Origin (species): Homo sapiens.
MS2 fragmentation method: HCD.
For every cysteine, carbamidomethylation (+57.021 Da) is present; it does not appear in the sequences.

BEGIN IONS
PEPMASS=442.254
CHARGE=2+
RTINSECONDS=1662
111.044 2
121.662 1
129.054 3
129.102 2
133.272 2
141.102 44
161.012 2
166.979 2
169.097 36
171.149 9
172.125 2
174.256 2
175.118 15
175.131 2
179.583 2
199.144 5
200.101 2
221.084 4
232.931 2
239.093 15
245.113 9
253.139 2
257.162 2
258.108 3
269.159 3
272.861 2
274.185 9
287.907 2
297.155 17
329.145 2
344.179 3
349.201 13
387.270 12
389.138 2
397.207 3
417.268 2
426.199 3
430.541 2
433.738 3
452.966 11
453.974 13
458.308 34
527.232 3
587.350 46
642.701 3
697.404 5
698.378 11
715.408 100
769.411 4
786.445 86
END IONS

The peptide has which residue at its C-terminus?
Arginine, i.e. R.

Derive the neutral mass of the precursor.
It is 882.493 Da, since (m/z − 1.00728) × 2 gives that value.

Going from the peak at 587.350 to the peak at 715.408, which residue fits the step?
The spacing of 128.058 matches glutamine (Q), whose residue mass is 128.059.

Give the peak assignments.
141.10 (a2+), 169.10 (b2+), 175.12 (y1+), 200.10 (internal AQ), 257.16 (y2-NH3+), 258.11 (internal QE), 269.16 (a3+), 274.19 (y2+), 297.16 (b3+), 329.15 (internal AQE), 349.20 (y6-H2O++), 387.27 (y3+), 426.20 (b4+), 433.74 (prec-NH3++), 458.31 (y4+), 587.35 (y5+), 697.40 (y6-H2O+), 698.38 (y6-NH3+), 715.41 (y6+), 786.45 (y7+)

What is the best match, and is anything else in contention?
PAQEAIVR
Confidence in the match: almost certain
Other contenders: nothing close

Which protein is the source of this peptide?
NF-kappa-B inhibitor delta (NFKBID, Q8NI38), residues 258 to 265.

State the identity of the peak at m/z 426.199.
The signal at m/z 426.199 is annotated b4+: the first 4 residues (PAQE), charge 1+.

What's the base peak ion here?
At m/z 715.408: y6+, corresponding to the last 6 residues (QEAIVR), charge 1+.